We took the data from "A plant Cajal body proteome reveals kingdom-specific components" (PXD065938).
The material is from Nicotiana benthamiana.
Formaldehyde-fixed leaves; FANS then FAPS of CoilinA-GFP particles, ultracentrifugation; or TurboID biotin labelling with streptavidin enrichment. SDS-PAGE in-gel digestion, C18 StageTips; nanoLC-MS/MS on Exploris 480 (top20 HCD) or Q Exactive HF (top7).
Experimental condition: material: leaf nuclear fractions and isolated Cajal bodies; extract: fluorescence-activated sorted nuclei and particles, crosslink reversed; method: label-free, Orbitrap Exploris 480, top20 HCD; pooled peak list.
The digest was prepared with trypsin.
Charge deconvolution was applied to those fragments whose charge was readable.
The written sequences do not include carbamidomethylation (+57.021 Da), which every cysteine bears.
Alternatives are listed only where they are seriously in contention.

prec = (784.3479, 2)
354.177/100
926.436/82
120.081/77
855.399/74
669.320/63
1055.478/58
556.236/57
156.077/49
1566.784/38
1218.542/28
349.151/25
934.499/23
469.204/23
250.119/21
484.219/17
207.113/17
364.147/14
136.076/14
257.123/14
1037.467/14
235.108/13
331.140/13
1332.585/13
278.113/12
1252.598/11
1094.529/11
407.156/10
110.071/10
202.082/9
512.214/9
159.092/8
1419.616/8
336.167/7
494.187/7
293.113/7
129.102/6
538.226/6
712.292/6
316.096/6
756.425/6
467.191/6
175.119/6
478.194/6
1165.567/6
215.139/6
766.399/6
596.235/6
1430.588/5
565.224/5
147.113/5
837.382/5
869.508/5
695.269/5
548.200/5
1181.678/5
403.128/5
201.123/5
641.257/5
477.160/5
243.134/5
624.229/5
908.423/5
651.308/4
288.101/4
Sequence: [Delta:H(2)C(2)]-CESACPTDFLSVR, 0.25
Precursor neutral mass: 1566.681 Da
What each peak is:
  175.119 y1
  934.499 y8
  1094.529 y9
  1165.567 y10
  1252.598 y11
  316.096 b2
  403.128 b3
  288.101 a2
  120.081 imm F